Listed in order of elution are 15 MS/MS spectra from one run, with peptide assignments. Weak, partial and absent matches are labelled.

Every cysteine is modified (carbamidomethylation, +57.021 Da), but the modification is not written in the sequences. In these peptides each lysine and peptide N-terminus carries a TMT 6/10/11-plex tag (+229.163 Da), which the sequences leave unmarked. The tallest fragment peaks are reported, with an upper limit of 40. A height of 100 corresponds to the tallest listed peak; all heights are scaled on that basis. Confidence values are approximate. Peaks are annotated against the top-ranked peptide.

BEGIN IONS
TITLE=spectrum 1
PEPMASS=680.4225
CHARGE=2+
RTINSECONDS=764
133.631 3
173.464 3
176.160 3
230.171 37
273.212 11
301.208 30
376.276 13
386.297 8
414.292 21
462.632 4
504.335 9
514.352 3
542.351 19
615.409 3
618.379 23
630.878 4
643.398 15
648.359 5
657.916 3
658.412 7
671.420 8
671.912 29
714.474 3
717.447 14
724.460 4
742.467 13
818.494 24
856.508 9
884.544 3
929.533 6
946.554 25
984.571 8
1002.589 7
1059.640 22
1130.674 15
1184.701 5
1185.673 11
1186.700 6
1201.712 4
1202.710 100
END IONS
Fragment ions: 230.171 whole tag, 273.212 a1, 301.208 b1, 376.276 y1, 386.297 a2, 414.292 b2, 504.335 y2, 514.352 a3, 542.351 b3, 618.379 y3, 643.398 b4, 671.420 p-H2O(2+), 671.912 p-NH3(2+), 714.474 a5, 717.447 y4, 724.460 b5-H2O, 742.467 b5, 818.494 y5, 856.508 b6, 929.533 y6-NH3, 946.554 y6, 984.571 b7, 1059.640 y7
Rank 1: AIQTVNQK
Estimated confidence: almost certain, 99%

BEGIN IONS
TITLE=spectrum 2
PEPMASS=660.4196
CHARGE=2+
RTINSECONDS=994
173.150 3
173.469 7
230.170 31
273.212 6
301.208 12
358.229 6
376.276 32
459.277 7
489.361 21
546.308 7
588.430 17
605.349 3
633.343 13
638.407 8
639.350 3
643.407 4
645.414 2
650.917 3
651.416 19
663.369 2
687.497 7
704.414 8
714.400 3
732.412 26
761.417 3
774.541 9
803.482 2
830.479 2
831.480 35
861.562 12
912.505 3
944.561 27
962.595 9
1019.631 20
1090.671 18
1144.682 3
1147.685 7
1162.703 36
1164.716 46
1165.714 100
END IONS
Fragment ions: 230.170 whole tag, 273.212 a1, 301.208 b1, 358.229 b2, 376.276 y1, 459.277 b3, 489.361 y2, 546.308 b4, 588.430 y3, 605.349 a5, 633.343 b5, 651.416 p-H2O(2+), 687.497 y4, 704.414 a6, 714.400 b6-H2O, 732.412 b6, 803.482 a7, 831.480 b7, 861.562 y6, 944.561 b8, 1019.631 y8
Rank 1: AGTSSVVIK
Estimated confidence: almost certain, 99%

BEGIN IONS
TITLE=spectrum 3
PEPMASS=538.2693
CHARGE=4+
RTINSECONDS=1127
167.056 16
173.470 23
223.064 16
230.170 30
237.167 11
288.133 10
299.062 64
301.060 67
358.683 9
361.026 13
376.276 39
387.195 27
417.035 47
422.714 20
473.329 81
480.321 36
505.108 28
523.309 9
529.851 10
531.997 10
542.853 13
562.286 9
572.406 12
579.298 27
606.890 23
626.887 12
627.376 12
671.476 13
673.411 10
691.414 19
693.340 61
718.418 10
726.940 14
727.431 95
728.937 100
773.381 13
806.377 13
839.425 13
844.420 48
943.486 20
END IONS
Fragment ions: 230.170 whole tag, 376.276 y1, 523.309 y2, 579.298 b3, 693.340 b4
Rank 1: YADNISAVTM[Oxidation]SNDM[Oxidation]K
Estimated confidence: highly likely, 90%

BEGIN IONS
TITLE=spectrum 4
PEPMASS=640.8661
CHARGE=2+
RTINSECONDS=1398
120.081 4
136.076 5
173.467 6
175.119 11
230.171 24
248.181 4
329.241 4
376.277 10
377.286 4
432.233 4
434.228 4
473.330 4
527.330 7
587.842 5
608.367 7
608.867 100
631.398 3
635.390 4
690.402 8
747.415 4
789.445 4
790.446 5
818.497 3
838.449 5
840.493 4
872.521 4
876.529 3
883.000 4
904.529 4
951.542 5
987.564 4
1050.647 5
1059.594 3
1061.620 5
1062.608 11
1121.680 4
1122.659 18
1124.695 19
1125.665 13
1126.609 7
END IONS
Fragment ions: 120.081 imm. F, 175.119 y1, 230.171 whole tag, 527.330 y5-CH4SO, 608.867 p-CH4SO(2+), 690.402 b4, 840.493 y8-CH4SO
Rank 1: FVVDM[Oxidation]VVAR
Estimated confidence: highly likely, 90%

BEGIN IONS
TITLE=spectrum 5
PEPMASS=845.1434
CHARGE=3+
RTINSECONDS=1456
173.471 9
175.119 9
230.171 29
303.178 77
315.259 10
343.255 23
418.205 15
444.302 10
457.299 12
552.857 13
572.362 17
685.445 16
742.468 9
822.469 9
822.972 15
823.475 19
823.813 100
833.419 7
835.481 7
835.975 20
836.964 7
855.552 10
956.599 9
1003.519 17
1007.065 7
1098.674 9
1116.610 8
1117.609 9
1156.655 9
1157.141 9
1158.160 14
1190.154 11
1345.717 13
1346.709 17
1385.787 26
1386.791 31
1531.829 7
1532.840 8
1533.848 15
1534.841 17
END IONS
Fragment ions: 230.171 whole tag, 315.259 a1, 343.255 b1, 457.299 b2, 552.857 y5(2+), 822.469 b6-H2O, 823.813 p-CH4SO(3+)
Rank 1: LNPQTGLVDM[Oxidation]DKLEEK
Estimated confidence: about even, 60%
Other possibilities: none of these, about even, 40%

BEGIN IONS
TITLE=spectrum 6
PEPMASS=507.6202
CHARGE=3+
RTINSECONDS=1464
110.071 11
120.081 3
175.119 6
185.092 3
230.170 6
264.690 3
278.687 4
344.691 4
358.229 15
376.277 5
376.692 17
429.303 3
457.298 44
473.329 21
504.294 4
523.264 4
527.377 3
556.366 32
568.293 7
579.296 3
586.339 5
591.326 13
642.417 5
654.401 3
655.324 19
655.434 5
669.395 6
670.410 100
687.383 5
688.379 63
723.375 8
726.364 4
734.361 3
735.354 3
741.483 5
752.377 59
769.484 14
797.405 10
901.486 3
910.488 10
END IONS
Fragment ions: 120.081 imm. F, 175.119 y1, 185.092 internal-PS, 230.170 whole tag, 344.691 y6-CH4SO(2+), 358.229 b1, 376.692 y6(2+), 429.303 a2, 457.298 b2, 504.294 y4-CH4SO, 556.366 b3, 568.293 y4, 591.326 y5-CH4SO, 642.417 a4, 655.324 y5, 670.410 b4, 688.379 y6-CH4SO, 734.361 y6-H2O, 735.354 y6-NH3, 741.483 a5, 752.377 y6, 769.484 b5, 901.486 y8-CH4SO
Rank 1: QVVNVPSFM[Oxidation]VR
Estimated confidence: almost certain, 99%

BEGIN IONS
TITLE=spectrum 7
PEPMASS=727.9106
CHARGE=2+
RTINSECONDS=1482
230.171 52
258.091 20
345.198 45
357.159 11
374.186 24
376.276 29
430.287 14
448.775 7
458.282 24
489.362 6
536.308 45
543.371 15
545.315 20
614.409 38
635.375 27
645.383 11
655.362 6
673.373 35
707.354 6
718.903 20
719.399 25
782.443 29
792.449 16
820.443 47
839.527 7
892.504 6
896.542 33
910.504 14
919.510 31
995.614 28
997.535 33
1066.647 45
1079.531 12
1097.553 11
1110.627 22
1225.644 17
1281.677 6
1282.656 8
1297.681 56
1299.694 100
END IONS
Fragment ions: 230.171 whole tag, 345.198 b1, 376.276 y1, 430.287 a2, 458.282 b2, 536.308 y2, 545.315 b3, 635.375 y3, 655.362 b4-H2O, 673.373 b4, 718.903 p-H2O(2+), 719.399 p-NH3(2+), 782.443 y4, 792.449 a5, 820.443 b5, 910.504 y5, 919.510 b6, 997.535 y6, 1079.531 b7, 1110.627 y7
Rank 1: DLSQFVCK
Estimated confidence: almost certain, 99%

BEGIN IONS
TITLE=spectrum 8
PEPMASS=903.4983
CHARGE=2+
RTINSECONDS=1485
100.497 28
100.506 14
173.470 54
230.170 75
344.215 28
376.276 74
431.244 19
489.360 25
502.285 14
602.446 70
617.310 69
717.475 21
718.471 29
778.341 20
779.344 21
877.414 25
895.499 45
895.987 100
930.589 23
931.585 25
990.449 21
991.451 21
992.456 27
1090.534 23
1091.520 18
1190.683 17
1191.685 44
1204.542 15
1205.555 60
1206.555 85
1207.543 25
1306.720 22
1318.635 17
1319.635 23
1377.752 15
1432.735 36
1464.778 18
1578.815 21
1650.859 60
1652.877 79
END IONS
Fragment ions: 230.170 whole tag, 344.215 b1, 376.276 y1, 431.244 b2, 489.360 y2, 502.285 b3, 602.446 y3, 617.310 b4, 717.475 y4, 930.589 y6, 931.585 y6 13C, 990.449 b7, 991.451 b7 13C, 1204.542 b9
Rank 1: NSADCVNVDLLK
Estimated confidence: almost certain, 99%

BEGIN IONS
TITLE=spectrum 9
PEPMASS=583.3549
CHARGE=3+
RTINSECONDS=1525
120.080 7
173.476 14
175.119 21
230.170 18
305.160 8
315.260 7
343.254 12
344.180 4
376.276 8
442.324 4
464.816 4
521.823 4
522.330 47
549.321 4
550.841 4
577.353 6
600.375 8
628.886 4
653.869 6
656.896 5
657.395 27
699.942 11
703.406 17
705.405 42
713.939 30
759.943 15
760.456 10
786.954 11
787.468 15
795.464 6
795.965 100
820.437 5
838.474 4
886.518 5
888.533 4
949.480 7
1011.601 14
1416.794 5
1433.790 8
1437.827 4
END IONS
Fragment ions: 120.080 imm. F, 175.119 y1, 230.170 whole tag, 305.160 y2-NH3, 315.260 a1, 343.254 b1, 442.324 b2, 464.816 b4(2+), 522.330 b5(2+), 549.321 y5, 550.841 b6(2+), 577.353 p-H2O(3+), 600.375 b7(2+), 628.886 b8(2+), 653.869 y10(2+), 657.395 b9(2+), 703.406 y11(2+), 705.405 y7, 713.939 b10(2+), 787.468 b11(2+), 820.437 y8, 949.480 y9
Rank 1: IVKEDGVGGLFR
Estimated confidence: almost certain, 99%

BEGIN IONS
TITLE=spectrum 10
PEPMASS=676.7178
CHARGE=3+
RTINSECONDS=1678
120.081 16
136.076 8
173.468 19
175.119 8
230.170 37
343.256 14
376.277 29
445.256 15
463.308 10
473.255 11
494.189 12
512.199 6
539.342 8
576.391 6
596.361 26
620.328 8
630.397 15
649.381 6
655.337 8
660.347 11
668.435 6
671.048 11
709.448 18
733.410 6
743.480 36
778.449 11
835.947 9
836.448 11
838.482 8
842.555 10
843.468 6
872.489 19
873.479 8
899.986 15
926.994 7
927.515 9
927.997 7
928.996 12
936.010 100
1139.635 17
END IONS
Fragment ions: 120.081 imm. F, 136.076 imm. Y, 230.170 whole tag, 376.277 y1, 445.256 b5(2+), 473.255 b2, 539.342 y2, 596.361 y3, 620.328 b3, 660.347 b9(2+), 671.048 p-NH3(3+), 709.448 y4, 733.410 b4, 778.449 y11(2+), 838.482 y5, 872.489 b5-NH3, 1139.635 y8
Rank 1: NEFLRPGFELGYK
Estimated confidence: almost certain, 99%

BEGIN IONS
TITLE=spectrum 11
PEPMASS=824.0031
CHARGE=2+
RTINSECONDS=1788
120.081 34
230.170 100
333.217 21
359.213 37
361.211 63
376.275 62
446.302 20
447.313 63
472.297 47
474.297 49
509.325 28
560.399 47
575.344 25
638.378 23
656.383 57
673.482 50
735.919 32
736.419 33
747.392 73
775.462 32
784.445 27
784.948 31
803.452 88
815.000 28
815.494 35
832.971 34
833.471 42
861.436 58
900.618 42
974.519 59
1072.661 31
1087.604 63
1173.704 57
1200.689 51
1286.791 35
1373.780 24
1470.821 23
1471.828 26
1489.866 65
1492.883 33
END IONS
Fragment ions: 230.170 whole tag, 333.217 a1, 361.211 b1, 376.275 y1, 446.302 a2, 447.313 y2, 474.297 b2, 560.399 y3, 575.344 b3, 673.482 y4, 747.392 b5, 815.000 p-H2O(2+), 815.494 p-NH3(2+), 861.436 b6, 900.618 y6, 974.519 b7, 1072.661 y8, 1087.604 b8, 1173.704 y9, 1200.689 b9, 1286.791 y10
Rank 1: MITGDNILIAK
Estimated confidence: almost certain, 99%

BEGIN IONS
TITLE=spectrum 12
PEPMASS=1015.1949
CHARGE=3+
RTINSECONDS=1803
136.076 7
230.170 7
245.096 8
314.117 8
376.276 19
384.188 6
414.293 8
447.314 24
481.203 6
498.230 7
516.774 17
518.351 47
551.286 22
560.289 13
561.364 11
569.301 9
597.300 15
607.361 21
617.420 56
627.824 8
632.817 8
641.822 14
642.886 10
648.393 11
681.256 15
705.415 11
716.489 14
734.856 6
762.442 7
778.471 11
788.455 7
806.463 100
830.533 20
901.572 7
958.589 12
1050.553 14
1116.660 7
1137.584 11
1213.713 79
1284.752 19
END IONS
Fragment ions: 136.076 imm. Y, 230.170 whole tag, 245.096 internal-PM[Oxidation], 376.276 y1, 384.188 internal-PTGGA, 414.293 b2, 447.314 y2, 498.230 internal-PTGGAN, 518.351 y3, 561.364 b3, 607.361 y11(2+), 617.420 y4, 648.393 b4, 681.256 internal-PM[Oxidation]SYAD, 705.415 b5, 716.489 y5, 778.471 a6, 788.455 b6-H2O, 806.463 b6, 830.533 y6, 901.572 y7, 958.589 y8, 1050.553 b8, 1116.660 y10, 1137.584 b9, 1213.713 y11, 1284.752 y12
Rank 1: IAFSGTPM[Oxidation]SYADCIAPTGGANVVAAK
Estimated confidence: almost certain, 99%

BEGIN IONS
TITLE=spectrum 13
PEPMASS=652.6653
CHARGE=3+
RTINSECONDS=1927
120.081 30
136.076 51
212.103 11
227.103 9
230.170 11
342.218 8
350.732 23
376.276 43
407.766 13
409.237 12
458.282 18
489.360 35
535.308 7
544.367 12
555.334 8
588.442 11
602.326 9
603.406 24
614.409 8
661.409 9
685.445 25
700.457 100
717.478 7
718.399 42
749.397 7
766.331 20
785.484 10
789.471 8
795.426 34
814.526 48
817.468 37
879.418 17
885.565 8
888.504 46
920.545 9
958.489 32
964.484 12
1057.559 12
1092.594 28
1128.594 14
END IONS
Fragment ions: 120.081 imm. F, 230.170 whole tag, 602.326 y5, 749.397 y6, 766.331 b4, 879.418 b5, 964.484 y8
Rank 1: M[Oxidation]MEEIITNFEAVQR
Estimated confidence: about even, 50%
Other possibilities: MM[Oxidation]EEIITNFEAVQR, less likely, 35%
Positional isomers that this scan does not fully resolve.

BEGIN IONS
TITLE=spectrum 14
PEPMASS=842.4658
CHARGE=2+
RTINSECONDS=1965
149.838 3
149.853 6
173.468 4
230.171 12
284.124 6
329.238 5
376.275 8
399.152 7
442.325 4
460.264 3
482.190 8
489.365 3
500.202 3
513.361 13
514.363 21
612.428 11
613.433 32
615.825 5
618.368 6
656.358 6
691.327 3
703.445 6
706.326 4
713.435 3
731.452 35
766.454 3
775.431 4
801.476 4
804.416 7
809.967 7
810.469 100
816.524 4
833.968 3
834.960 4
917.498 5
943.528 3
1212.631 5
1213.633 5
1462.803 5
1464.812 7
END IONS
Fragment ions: 230.171 whole tag, 376.275 y1, 460.264 b2, 489.365 y2, 691.327 b4, 804.416 b5, 810.469 p-CH4SO(2+), 816.524 y5-CH4SO, 833.968 p-NH3(2+), 917.498 b6
Rank 1: TECALLM[Oxidation]MIK
Estimated confidence: about even, 45%
Other possibilities: TECALLMM[Oxidation]IK, about even, 45%
Positional isomers that this scan does not fully resolve.

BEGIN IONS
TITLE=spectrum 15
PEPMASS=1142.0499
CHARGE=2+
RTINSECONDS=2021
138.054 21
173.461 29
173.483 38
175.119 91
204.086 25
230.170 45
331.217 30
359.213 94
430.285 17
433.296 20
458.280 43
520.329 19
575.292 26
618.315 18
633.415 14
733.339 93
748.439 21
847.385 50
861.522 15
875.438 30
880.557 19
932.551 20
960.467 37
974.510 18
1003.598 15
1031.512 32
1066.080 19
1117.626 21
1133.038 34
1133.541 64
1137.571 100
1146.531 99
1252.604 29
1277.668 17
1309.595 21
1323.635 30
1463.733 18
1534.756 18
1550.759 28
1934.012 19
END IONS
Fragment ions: 175.119 y1, 230.170 whole tag, 331.217 a1, 359.213 b1, 430.285 a2, 458.280 b2, 575.292 y4, 618.315 b3, 733.339 b4, 847.385 b5, 875.438 y7, 960.467 b6, 974.510 y8, 1031.512 b7, 1133.038 p-H2O(2+), 1133.541 p-NH3(2+), 1137.571 y9, 1146.531 b8, 1252.604 y10, 1309.595 b9, 1323.635 y11, 1550.759 y13
Rank 1: EVCDNLADYVNSVWVDR
Estimated confidence: almost certain, 99%

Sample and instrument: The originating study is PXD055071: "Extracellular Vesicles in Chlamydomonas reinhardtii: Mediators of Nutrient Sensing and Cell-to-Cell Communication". Origin (species): Chlamydomonas reinhardtii. Sample conditions: material: extracellular vesicles from culture medium. For digestion, trypsin was used. Instrument used: Orbitrap Fusion. Fragmentation used: HCD.